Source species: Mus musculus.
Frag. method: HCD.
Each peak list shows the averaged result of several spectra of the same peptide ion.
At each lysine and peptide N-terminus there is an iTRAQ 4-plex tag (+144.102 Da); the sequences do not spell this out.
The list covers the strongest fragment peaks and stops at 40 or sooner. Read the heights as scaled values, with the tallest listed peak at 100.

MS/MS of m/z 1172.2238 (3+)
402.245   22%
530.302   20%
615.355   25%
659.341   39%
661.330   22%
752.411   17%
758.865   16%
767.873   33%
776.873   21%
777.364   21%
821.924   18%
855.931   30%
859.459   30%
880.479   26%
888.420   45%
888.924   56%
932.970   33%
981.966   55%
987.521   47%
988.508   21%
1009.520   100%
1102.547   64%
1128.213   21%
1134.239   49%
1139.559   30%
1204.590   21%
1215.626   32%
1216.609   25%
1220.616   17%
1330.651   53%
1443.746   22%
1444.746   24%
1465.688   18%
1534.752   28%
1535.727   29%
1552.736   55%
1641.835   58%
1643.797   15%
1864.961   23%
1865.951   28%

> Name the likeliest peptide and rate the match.
VTNGVHQEPNTGSSPGS[+79.9663]PTLDIDQSIEQLNR
Probability correct: 0.99
Alternative assignments: none found

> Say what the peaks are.
402.245 y3
530.302 y4
659.341 y5
859.459 y7
987.521 y8
1102.547 y9
1215.626 y10
1330.651 y11
1443.746 y12
1641.835 y14
981.966 y17++
615.355 b5
752.411 b6
880.479 b7
1009.520 b8
1220.616 b10
661.330 b11++
1465.688 b13
1552.736 b14
776.873 b14++
855.931 y15-H3PO4++
1864.961 y17-H3PO4
932.970 y17-H3PO4++
1204.590 y23-H3PO4++
1534.752 b14-H2O
1535.727 b14-NH3
767.873 b14-H2O++
888.420 b17-H3PO4++
1139.559 parent-H3PO4+++
777.364 b14++ isotope
888.924 b17-H3PO4++ isotope
988.508 y8 isotope
1216.609 y10 isotope
1444.746 y12 isotope
1865.951 y17-H3PO4 isotope

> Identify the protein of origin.
Tensin-3 (Tns3, Q5SSZ5), residues 674 to 704.

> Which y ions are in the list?
y3, y4, y5, y7, y8, y9, y10, y11, y12, y14 and y17.

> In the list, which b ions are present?
b5, b6, b7, b8, b10, b11, b13 and b14.

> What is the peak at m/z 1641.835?
The ion at m/z 1641.835 is y14, corresponding to the last 14 residues (PTLDIDQSIEQLNR), charge 1+.